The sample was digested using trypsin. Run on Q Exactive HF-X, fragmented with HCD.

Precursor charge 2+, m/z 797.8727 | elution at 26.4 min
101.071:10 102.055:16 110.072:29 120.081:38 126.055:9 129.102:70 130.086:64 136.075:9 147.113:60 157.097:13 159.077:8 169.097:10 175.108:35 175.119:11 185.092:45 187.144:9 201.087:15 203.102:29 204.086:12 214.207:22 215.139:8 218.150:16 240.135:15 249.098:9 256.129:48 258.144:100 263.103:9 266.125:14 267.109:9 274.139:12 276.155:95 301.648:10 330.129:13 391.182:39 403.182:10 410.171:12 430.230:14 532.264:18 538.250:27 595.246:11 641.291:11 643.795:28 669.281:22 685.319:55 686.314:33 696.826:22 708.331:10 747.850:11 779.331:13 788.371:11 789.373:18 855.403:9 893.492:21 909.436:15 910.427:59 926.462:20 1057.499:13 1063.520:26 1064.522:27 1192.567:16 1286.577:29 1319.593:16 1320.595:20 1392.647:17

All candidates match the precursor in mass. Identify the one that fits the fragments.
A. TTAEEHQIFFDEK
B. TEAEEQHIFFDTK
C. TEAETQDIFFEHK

A (TTAEEHQIFFDEK). Count of matched b and y ions: 18 for A, 1 for B and 3 for C.

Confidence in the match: 0.99
Peak assignments: imm(Q) 101.07 | imm(E) 102.06 | imm(H) 110.07 | imm(F) 120.08 | y1-H2O+ 129.10 | y1-NH3+ 130.09 | y1+ 147.11 | a2+ 175.11 | b2-H2O+ 185.09 | int AE 201.09 | b2+ 203.10 | int EH-H2O 249.10 | b3-H2O+ 256.13 | y2-H2O+ 258.14 | int FD 263.10 | int HQ 266.13 | int EH 267.11 | b3+ 274.14 | y2+ 276.16 | int AEE 330.13 | y3+ 391.18 | b4+ 403.18 | int FFD 410.17 | y8++ 532.26 | y4+ 538.25 | a6+ 641.29 | b6+ 669.28 | y5+ 685.32 | y11++ 696.83 | b7-H2O+ 779.33 | y7-NH3+ 909.44 | b8+ 910.43 | y7+ 926.46 | b9+ 1057.50 | y8+ 1063.52 | y8+ isotope 1064.52 | y9+ 1192.57 | b11+ 1319.59 | b11+ isotope 1320.60 | y11+ 1392.65